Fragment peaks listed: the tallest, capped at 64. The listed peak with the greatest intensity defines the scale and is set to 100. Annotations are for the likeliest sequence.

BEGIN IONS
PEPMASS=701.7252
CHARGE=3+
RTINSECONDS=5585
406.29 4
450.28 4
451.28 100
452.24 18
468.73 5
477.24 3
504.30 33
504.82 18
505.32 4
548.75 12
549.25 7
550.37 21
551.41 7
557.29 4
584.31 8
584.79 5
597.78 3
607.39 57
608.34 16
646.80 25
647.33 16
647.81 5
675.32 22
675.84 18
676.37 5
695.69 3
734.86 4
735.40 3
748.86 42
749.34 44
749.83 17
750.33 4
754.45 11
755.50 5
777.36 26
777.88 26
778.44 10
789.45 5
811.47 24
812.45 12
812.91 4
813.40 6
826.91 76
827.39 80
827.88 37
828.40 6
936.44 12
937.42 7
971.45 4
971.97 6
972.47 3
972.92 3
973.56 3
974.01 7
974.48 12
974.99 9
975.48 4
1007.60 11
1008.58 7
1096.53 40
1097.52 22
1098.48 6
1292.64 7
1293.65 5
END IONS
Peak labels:
- y5++, 406.29
- y1+, 451.28
- y1+ isotope, 452.24
- y7++, 504.30
- b7++, 548.75
- y2+, 550.37
- y2+ isotope, 551.41
- y8++, 584.31
- y3+, 607.39
- y3+ isotope, 608.34
- b9++, 646.80
- b10++, 675.32
- b11++, 749.34
- y4+, 754.45
- y4+ isotope, 755.50
- b12++, 777.36
- b5+, 789.45
- y5+, 811.47
- y5+ isotope, 812.45
- y12-H2O++, 812.91
- b13++, 827.39
- b6+, 936.44
- b6+ isotope, 937.42
- y7+, 1007.60
- y7+ isotope, 1008.58
- b7+, 1096.53
- b7+ isotope, 1097.52
- b9+, 1292.64
- b9+ isotope, 1293.65
Interpretation: [TMTpro]-VGVNDFC[Carbamidomethyl]PVGFGVK[TMTpro] 99%
Molecular formula: C84[13C]14H153N19[15N]4O25S
Matched intensity: 62%
Residues whose order the peaks leave open: V1-D5, P8-V9

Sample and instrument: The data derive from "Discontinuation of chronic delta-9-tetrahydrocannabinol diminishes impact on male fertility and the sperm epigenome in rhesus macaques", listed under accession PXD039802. Organism of origin: Macaca mulatta. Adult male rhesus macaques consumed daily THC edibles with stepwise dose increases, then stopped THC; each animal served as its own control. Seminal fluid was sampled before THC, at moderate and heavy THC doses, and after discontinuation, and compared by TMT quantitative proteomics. The sample: run type: fraction series; material: seminal fluid; mixed conditions: pre-THC, moderate THC, heavy THC and post-discontinuation samples plus pooled reference. Digest: trypsin. Instrument = Orbitrap Fusion. Fragment m/z values are accurate only to about 0.5.